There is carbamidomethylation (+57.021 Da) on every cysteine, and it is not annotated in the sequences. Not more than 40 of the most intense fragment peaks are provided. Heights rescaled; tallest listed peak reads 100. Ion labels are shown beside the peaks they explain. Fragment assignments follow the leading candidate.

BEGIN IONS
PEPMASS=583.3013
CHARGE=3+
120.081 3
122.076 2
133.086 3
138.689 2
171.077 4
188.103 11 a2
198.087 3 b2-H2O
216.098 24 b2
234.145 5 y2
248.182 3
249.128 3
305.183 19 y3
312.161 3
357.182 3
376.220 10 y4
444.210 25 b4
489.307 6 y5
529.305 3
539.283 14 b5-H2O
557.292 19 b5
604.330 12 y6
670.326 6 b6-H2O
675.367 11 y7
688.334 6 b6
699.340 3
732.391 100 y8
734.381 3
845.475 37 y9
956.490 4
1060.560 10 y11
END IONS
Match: NTLDIMSQLGADLAASK
How sure: 0.99
PTMs: none; Share of listed intensity explained: 89%; Bond coverage: 12 of 16; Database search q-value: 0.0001; Observed mass: 1746.882 Da; Stretches of unproven order: N1-T2, L3-D4, S7-Q8, S16-K17

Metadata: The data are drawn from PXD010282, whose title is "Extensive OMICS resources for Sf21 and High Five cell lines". Species listed for the study: Spodoptera frugiperda and Trichoplusia ni. Experimental condition: strain: High Five; material: cells; extract: tryptic peptides, high pH reversed-phase prefractionated; method: MaxQuant Andromeda peak list, HCD FTMS. Proteolytic enzyme: trypsin. Fragments with a clear isotope pattern were recalculated as singly charged ions.